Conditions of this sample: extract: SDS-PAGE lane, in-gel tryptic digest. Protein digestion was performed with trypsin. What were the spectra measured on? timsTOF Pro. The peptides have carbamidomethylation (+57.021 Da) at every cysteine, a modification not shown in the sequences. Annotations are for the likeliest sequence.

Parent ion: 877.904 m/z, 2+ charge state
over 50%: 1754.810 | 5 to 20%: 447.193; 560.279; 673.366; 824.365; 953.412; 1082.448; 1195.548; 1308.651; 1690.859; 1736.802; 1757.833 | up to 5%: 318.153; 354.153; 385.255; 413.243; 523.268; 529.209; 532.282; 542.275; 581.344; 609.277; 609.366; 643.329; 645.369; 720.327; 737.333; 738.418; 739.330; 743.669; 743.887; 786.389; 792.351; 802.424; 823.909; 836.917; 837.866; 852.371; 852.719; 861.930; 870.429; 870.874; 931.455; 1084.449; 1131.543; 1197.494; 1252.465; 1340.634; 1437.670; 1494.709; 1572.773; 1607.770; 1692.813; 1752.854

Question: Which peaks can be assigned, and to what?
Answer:
- 609.28: y5+
- 737.33: y6+
- 824.37: y7+
- 953.41: y8+
- 1082.45: y9+
- 1195.55: y10+
- 1437.67: y12+
- 1494.71: y13+
- 1607.77: y14+
- 318.15: b3+
- 447.19: b4+
- 560.28: b5+
- 673.37: b6+
- 802.42: b7+
- 931.46: b8+
- 1131.54: y10-CH4SO+
- 739.33: y13-NH3++
- 542.28: b5-H2O+
- 609.37: b6-CH4SO+
- 532.28: a5+
- 645.37: a6+
- 1754.81: prec+
- 413.24: int LGEL

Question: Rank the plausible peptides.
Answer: M[+15.9949]LGELLEESQM[+15.9949]EASR
Estimated confidence: high
Other contenders: none close

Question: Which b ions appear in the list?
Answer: b3, b4, b5, b6, b7 and b8.

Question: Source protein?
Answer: TNFAIP3-interacting protein 1 (Tnip1, Q9WUU8), residues 44 to 58.

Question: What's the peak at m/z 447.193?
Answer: m/z 447.193 is identified as b4+, representing the first 4 residues (MLGE), charge 1+.